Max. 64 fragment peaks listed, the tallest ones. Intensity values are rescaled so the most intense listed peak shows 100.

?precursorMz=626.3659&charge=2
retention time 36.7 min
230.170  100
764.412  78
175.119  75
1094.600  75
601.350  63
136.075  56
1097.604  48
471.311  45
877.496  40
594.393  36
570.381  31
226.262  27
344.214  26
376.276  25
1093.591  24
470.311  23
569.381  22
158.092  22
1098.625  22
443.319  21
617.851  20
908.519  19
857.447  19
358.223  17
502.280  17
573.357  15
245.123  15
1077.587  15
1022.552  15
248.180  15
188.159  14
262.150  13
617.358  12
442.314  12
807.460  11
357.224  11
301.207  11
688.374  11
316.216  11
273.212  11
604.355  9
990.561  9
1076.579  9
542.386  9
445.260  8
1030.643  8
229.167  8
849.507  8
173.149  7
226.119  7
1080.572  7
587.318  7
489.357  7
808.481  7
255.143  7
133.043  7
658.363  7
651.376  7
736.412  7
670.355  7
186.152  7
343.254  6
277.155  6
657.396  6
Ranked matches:
  [TMT6plex]-NTGVYLISR [99%]
Modified residues: a TMT 6/10/11-plex tag on the N-terminus | Mass error: -1.1 ppm | Intensity explained: 48% | Protein: 2-hydroxyacylsphingosine 1-beta-galactosyltransferase (UGT8, Q16880) | Position in protein: 196-204 | Protein's organism: Homo sapiens | Observed mass: 1250.717 Da
Explained peaks:
175.119: y1
262.150: y2
651.376: y5
908.519: y8
344.214: b1
445.260: b2
502.280: b3
601.350: b4
764.412: b5
877.496: b6
158.092: y1-NH3
245.123: y2-NH3
357.224: y3-H2O
470.311: y4-H2O
316.216: a1
573.357: a4
849.507: a6
617.358: precursor-H2O++
617.851: precursor-NH3++
136.075: immonium Y
230.170: cleaved tag

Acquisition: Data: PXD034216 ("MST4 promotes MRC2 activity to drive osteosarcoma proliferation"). Sample origin: Homo sapiens. Cell pellets lysed in SDT buffer, FASP trypsin digestion, TMT 6-plex labelling, high-pH reverse-phase fractionation, nanoLC C18 separation, Orbitrap data-dependent top10 HCD acquisition in positive mode. The sample: strain: SaOS-2; material: osteosarcoma cells; tmt mix: MST4 overexpression and empty vector control, three replicates each. The proteins were cleaved with trypsin. Tandem mass spectra were obtained on Orbitrap Fusion by means of HCD fragmentation.